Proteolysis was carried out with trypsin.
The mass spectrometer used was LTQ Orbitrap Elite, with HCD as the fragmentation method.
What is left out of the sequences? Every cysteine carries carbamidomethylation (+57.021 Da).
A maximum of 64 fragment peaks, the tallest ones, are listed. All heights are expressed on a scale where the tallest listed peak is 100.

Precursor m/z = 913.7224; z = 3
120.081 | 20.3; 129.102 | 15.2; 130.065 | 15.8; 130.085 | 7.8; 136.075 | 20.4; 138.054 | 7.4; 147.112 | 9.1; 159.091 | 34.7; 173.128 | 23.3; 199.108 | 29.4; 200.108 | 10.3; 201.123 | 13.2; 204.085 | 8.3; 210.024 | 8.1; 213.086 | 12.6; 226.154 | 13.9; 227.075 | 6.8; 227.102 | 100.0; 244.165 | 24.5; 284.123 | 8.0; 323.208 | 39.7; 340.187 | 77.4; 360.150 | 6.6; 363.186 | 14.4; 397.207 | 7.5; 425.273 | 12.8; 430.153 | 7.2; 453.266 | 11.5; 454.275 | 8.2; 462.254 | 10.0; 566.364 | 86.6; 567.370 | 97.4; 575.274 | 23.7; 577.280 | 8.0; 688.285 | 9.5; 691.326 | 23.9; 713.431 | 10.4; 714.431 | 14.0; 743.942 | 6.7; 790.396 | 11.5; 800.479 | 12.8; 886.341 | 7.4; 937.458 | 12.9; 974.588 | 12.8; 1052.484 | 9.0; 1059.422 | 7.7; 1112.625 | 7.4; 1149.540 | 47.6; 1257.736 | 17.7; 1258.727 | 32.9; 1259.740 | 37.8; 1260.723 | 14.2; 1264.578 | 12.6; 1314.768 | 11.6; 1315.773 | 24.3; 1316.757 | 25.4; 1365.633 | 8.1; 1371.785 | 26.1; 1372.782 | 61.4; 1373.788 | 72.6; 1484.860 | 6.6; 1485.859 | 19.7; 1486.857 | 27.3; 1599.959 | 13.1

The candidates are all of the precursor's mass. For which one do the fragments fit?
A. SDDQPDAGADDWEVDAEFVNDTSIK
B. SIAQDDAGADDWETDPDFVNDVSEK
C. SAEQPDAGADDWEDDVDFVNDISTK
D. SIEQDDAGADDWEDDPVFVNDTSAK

Final answer: B, SIAQDDAGADDWETDPDFVNDVSEK.

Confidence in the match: very strong, 99%
Explained peaks: imm(F) = 120.081, y1-H2O+ = 129.102, y1-NH3+ = 130.085, y1+ = 147.112, imm(W) = 159.091, a2+ = 173.128, b2+ = 201.123, a3+ = 244.165, y3+ = 363.186, internal AQDD = 430.153, y4+ = 462.254, y10++ = 575.274, y5+ = 577.280, y6+ = 691.326, y7+ = 790.396, y8+ = 937.458, y9+ = 1052.484, b11+ = 1059.422, y10+ = 1149.540, y11+ = 1264.578, y12+ = 1365.633